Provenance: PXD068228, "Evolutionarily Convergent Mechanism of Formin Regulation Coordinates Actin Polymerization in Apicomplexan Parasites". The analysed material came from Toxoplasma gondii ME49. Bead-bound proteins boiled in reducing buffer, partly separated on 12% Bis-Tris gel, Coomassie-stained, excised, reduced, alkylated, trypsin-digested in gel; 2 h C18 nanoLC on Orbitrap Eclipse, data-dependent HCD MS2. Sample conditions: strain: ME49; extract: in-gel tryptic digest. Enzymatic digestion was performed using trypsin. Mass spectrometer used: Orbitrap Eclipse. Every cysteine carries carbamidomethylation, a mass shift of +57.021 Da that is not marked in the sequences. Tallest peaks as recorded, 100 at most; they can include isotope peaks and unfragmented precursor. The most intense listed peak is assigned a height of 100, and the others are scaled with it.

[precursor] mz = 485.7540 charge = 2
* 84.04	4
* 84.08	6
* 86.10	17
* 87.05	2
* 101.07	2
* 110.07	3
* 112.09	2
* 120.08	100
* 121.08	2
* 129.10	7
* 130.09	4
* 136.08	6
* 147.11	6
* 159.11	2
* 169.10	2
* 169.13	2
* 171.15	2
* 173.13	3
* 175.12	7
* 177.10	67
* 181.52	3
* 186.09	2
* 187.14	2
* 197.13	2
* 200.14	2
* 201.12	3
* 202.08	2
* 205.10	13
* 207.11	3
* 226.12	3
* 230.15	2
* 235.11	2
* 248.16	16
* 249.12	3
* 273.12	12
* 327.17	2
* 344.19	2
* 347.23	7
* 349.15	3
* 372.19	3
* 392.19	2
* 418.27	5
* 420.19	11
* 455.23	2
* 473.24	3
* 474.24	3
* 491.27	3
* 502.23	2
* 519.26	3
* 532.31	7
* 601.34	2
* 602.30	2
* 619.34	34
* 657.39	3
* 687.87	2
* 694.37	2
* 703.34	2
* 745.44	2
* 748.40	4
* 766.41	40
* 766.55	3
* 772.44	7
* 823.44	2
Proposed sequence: GFFSNAVTK - secure
Calculated monoisotopic mass: 969.4920 Da | Precursor error: +1.5 ppm | Matched intensity: 77% | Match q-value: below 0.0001 | Protein match: AP2 domain transcription factor AP2XII-4 (AP2XII4, A0A125YU40)
Interpreted peaks: [(120.08, "immonium F"), (177.10, "a2"), (766.41, "y7"), (619.34, "y6"), (248.16, "y2"), (205.10, "b2"), (273.12, "int(SNA)"), (420.19, "int(FSNA)"), (532.31, "y5"), (129.10, "y1-H2O"), (347.23, "y3"), (147.11, "y1"), (84.08, "immonium K-NH3"), (418.27, "y4"), (130.09, "y1-NH3"), (748.40, "y7-H2O"), (372.19, "int(SNAV)"), (207.11, "int(FS-CO)"), (349.15, "int(FSN)"), (201.12, "y4-NH3^2"), (202.08, "int(SN)"), (235.11, "int(FS)"), (230.15, "y2-H2O"), (87.05, "immonium N"), (601.34, "y6-H2O"), (121.08, "immonium F 13C"), (186.09, "int(NA)")]